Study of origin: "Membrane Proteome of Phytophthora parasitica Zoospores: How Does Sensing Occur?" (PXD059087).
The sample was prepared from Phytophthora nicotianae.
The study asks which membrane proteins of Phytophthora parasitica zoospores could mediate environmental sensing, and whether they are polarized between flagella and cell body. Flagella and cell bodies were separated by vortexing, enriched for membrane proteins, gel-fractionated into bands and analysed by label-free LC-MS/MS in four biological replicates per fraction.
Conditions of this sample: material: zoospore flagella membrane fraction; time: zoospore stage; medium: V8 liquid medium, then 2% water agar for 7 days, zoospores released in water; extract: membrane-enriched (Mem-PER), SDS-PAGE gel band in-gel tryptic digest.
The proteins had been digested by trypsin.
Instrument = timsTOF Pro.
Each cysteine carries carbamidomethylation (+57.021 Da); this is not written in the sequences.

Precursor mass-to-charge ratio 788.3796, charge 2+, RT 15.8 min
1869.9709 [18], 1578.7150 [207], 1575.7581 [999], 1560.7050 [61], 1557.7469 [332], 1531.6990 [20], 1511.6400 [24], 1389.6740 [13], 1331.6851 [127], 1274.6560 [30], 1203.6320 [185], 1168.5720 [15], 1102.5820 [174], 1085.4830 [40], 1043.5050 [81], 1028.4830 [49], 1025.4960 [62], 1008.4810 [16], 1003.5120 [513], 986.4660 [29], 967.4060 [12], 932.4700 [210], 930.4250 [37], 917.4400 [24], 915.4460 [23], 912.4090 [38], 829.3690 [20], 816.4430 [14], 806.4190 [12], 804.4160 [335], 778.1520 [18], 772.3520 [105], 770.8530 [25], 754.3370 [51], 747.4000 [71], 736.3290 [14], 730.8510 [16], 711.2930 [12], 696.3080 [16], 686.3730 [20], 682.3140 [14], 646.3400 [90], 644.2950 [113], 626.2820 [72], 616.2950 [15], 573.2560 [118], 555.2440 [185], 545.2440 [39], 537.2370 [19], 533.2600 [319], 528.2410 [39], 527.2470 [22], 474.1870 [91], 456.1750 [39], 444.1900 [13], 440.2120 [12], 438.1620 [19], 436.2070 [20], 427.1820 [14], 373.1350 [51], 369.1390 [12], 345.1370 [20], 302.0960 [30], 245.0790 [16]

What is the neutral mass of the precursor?
Using (m/z − 1.00728) × 2, the mass is 1574.745 Da.

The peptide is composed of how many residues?
16 residues.

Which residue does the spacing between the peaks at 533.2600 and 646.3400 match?
The gap amounts to 113.0800; the matching residue is leucine or isoleucine (L/I) at residue mass 113.0841.

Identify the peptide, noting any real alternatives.
DEGATVAQGTLPSSDK
Reliability: 99%

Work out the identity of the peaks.
245.0790 b2, 302.0960 b3, 373.1350 b4, 436.2070 y4, 456.1750 b5-H2O, 474.1870 b5, 533.2600 y5, 555.2440 b6-H2O, 573.2560 b6, 616.2950 a7, 626.2820 b7-H2O, 644.2950 b7, 646.3400 y6, 747.4000 y7, 754.3370 b8-H2O, 772.3520 b8, 804.4160 y8, 829.3690 b9, 912.4090 b10-H2O, 915.4460 y9-NH3, 930.4250 b10, 932.4700 y9, 1003.5120 y10, 1025.4960 b11-H2O, 1043.5050 b11, 1102.5820 y11, 1203.6320 y12, 1274.6560 y13, 1331.6851 y14, 1575.7581 prec

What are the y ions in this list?
y4, y5, y6, y7, y8, y9, y10, y11, y12, y13 and y14.

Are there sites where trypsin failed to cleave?
Missed sites: 0.

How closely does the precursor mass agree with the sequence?
+1.4 ppm, based on a calculated m/z of 788.3785.